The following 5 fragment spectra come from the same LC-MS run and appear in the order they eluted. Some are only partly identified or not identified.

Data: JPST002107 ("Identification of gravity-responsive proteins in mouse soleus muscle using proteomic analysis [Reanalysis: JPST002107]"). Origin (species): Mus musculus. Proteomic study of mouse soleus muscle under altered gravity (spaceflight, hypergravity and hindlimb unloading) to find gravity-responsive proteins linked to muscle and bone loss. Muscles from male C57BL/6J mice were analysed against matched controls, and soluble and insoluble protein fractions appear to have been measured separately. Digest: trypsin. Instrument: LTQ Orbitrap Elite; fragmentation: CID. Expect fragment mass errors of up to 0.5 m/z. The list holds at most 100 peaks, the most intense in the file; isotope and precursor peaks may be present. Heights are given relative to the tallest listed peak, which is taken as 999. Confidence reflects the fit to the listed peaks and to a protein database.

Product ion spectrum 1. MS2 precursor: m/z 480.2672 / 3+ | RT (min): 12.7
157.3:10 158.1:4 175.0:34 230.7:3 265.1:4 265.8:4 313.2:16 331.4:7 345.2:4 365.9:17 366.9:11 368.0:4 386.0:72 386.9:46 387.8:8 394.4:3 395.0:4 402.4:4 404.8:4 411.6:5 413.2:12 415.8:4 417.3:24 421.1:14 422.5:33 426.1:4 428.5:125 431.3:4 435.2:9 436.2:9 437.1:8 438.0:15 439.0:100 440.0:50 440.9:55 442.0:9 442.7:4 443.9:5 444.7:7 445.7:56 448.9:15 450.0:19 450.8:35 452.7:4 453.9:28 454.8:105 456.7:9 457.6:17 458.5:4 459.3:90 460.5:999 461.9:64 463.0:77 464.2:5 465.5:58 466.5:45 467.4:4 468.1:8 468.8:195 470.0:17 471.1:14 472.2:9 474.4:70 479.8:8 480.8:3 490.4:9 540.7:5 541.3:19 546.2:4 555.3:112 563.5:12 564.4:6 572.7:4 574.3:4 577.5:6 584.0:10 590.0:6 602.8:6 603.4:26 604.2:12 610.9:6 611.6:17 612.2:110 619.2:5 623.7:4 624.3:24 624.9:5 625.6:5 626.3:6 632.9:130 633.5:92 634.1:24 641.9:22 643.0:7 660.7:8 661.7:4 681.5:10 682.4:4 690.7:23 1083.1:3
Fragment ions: no ion series assigned
Hits: no reliable match

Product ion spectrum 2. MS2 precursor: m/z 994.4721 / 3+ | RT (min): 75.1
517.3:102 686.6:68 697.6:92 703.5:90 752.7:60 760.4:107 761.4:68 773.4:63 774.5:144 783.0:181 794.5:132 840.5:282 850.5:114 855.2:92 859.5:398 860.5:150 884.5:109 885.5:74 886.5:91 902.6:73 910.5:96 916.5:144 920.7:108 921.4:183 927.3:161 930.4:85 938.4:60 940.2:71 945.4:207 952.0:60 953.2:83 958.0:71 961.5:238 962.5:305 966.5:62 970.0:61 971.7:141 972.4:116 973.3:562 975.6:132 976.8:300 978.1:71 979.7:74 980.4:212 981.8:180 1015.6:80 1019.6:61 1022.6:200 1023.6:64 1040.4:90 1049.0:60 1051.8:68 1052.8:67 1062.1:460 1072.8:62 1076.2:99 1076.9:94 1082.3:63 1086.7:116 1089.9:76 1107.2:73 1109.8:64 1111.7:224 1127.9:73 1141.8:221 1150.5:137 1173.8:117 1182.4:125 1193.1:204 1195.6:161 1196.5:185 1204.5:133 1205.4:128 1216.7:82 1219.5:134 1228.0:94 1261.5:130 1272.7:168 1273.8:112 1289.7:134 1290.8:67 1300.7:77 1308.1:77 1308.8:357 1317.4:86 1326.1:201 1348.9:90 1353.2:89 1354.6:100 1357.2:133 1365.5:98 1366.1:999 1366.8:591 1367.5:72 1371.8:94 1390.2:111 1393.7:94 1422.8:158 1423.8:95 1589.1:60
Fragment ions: 517.3 -> y4, 774.5 -> y6, 902.6 -> y7, 1015.6 -> y8, 1086.7 -> y9, 1272.7 -> y11, 1371.8 -> y12, 686.6 -> y12^2+, 794.5 -> y14^2+, 916.5 -> y16^2+, 1062.1 -> y18^2+, 1111.7 -> y19^2+, 1193.1 -> y20^2+, 1308.8 -> y22^2+, 1366.1 -> y23^2+, 1422.8 -> y24^2+, 760.4 -> b6, 859.5 -> b7, 1022.6 -> b8, 1150.5 -> b9, 1040.4 -> b18^2+, 1289.7 -> b22^2+, 761.4 -> b6 isotope, 860.5 -> b7 isotope, 1023.6 -> b8 isotope, 1273.8 -> y11 isotope
Hits:
#1 HIDC[+57.0215]AYVYQN[+0.9840]ESEVGEAIQEKIQEK (0.75)
#2 something else (0.25)

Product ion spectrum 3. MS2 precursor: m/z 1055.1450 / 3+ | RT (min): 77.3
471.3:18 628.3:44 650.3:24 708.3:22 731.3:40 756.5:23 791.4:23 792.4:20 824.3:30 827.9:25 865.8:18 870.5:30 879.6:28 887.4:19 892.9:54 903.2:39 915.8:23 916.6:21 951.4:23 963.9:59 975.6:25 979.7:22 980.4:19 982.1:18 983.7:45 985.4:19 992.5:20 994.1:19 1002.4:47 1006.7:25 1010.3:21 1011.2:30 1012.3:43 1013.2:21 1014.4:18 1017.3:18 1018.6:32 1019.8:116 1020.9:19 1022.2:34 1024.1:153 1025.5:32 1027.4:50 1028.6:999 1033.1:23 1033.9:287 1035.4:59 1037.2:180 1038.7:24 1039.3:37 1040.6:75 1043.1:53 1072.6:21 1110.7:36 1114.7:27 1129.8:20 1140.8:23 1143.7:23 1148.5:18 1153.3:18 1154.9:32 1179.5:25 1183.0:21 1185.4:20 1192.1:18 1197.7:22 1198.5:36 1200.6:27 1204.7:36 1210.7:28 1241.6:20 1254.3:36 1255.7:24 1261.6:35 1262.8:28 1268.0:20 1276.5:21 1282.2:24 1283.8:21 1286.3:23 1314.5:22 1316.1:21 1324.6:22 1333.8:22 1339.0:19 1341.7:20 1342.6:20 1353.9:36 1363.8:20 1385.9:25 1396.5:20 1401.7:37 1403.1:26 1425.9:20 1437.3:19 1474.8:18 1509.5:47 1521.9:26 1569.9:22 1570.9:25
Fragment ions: 756.5 -> y6, 870.5 -> y7, 983.7 -> y8, 1143.7 -> y9, 1200.6 -> y10, 1314.5 -> y11, 1401.7 -> y12, 951.4 -> y17^2+, 1333.8 -> b11
Hits:
#1 LTEDEVEK[+58.0055]LM[+15.9949]AGQEDSNGC[+57.0215]INYEAFVK (0.25)
#2 something else (0.75)

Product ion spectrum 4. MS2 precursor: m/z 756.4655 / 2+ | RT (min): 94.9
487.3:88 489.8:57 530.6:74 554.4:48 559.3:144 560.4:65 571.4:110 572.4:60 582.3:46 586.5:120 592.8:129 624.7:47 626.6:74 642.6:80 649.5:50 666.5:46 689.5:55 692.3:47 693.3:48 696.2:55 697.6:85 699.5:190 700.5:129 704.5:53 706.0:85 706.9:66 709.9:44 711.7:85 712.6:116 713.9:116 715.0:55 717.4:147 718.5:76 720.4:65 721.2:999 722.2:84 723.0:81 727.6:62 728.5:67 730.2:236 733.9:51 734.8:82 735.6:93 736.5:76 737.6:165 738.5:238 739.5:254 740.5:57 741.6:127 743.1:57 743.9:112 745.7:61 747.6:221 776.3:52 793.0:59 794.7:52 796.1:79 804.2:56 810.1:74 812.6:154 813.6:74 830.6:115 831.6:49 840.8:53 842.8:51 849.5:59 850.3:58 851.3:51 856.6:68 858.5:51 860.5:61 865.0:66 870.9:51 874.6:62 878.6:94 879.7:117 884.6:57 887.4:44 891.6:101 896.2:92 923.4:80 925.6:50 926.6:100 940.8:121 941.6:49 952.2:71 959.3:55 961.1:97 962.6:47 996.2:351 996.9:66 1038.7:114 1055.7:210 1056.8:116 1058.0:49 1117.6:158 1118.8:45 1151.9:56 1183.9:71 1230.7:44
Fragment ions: 487.3 -> y4, 586.5 -> y5, 699.5 -> y6, 812.6 -> y7, 940.8 -> y8, 1055.7 -> y9, 1183.9 -> y10, 926.6 -> b8, 1038.7 -> y9-NH3, 554.4 -> b5-H2O, 747.6 -> precursor-H2O^2+, 941.6 -> y8 isotope, 1056.8 -> y9 isotope
Hits:
#1 [+43.0058]-ATLKDQLIVNLLK (0.65)
#2 something else (0.35)

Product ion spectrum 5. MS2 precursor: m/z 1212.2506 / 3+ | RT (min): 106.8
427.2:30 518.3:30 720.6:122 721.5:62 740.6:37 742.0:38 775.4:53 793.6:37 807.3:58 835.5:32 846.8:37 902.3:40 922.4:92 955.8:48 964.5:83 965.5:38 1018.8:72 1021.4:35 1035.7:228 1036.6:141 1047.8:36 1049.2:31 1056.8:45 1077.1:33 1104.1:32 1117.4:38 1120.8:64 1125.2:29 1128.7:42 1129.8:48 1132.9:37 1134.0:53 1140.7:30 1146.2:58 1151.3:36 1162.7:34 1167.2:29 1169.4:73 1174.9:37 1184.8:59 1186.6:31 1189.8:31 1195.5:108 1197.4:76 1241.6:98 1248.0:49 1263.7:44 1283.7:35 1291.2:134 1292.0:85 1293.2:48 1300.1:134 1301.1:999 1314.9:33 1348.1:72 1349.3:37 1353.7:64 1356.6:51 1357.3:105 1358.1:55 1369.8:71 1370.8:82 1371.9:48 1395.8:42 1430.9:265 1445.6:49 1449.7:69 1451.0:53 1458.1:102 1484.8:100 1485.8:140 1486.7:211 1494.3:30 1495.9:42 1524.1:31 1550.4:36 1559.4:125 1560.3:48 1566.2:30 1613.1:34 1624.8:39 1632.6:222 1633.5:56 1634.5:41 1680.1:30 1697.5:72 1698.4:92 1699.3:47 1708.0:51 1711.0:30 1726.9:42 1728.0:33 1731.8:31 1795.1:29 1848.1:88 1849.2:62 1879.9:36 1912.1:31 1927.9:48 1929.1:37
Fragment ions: 720.6 -> y6, 835.5 -> y7, 1241.6 -> y11, 1369.8 -> y12, 1484.8 -> y13, 1726.9 -> y15, 1927.9 -> y17, 1186.6 -> y21^2+, 1357.3 -> y24^2+, 1430.9 -> y25^2+, 1559.4 -> y27^2+, 1632.6 -> y28^2+, 1697.5 -> y29^2+, 775.4 -> b6, 922.4 -> b7, 1035.7 -> b8, 1263.7 -> b10, 1708.0 -> b14, 1795.1 -> b15, 1458.1 -> b25^2+, 1485.8 -> y26-H2O^2+, 964.5 -> y8 or y17^2+, 721.5 -> y6 isotope, 1036.6 -> b8 isotope, 1728.0 -> y15 isotope, 1929.1 -> y17 isotope
Hits:
#1 KIEFEQFLPMMQ[+0.9840]AISNNKDQGGYEDFVEGLR (0.35)
#2 KIEFEQFLPMMQAISNNKDQGGYEDFVEGLR at M+1 (0.20)
#3 KIEFEQFLPMMQAISN[+0.9840]NKDQGGYEDFVEGLR (0.15)
#4 KIEFEQFLPMMQAISNN[+0.9840]KDQGGYEDFVEGLR (0.15)
#5 something else (0.15)